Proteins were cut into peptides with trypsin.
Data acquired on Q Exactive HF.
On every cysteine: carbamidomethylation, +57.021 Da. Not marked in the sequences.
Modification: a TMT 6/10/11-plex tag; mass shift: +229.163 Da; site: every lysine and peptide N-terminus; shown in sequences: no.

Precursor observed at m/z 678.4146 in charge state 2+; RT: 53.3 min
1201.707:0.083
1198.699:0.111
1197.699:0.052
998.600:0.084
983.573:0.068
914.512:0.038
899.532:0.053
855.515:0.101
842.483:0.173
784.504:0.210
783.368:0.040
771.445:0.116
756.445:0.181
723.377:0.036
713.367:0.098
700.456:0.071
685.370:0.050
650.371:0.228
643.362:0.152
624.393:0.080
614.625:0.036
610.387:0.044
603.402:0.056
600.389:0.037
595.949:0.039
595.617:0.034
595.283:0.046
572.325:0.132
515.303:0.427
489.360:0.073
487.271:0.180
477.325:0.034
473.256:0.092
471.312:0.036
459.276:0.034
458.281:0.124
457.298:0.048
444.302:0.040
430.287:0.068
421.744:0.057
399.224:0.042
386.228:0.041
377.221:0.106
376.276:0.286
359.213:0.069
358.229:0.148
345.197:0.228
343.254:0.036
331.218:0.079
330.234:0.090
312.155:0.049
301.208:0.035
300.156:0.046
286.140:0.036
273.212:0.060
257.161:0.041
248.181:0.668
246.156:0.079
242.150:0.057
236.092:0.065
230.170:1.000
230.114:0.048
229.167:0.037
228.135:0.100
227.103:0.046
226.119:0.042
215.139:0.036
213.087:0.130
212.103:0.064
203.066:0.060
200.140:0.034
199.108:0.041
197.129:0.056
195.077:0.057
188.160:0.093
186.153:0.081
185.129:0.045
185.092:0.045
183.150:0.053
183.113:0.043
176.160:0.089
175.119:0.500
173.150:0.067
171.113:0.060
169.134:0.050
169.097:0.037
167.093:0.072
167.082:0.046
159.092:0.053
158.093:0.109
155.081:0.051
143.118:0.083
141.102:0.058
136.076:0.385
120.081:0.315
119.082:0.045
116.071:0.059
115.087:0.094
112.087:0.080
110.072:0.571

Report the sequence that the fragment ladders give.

The precursor, m/z 678.4146 with charge state 2+, has neutral mass 1354.815 Da.

y series (read from the C-terminus; start 19.018, water plus a proton):
y1 175.119: +156.101 = R
y(n) 600.389: +425.270 = residues not identified by this step
y(n) 784.504: +184.115 = perhaps A + L/I (order unknown)
y(n) 899.532: +115.028 = D
y(n) 998.600: +99.068 = V
From the last y ion to the intact peptide (MH+): 357.22 = Q with the terminal +229.16

b ladder as read from the N-terminus, with a proton (1.007) as the base:
b1 358.229: +357.222 = Q with the terminal +229.16
b2 457.298: +99.069 = V
b3 572.325: +115.027 = D
b4 643.362: +71.037 = A
b5 756.445: +113.083 = L/I
b6 855.515: +99.070 = V
b7 983.573: +128.058 = Q
What remains between the final b ion and the whole peptide (MH+, less water)? 354.24 = residues not identified by this step

Given the precursor mass, the b ion at 983.573 and the y ion at 175.119 break bonds that are 198.14 apart: possibly V + V

The steps fix QVDALVQ[198.14]R, where a mass stands for residues that they leave open. I and L are not distinguished.

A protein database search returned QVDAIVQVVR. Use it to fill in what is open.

198.14: VV, 198.137 by calculation
Calculated mass 1354.814 Da; observed 1354.815 Da.

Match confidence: very high
Identified fragments: imm R-NH3 112.09, y1-NH3+ 158.09, y1+ 175.12, whole tag 230.17, y2-NH3+ 257.16, a1+ 330.23, b1+ 358.23, b2+ 457.30, b3+ 572.33, y5+ 600.39, b4+ 643.36, b5+ 756.45, y7+ 784.50, b6+ 855.52, y8+ 899.53, b7+ 983.57, y9+ 998.60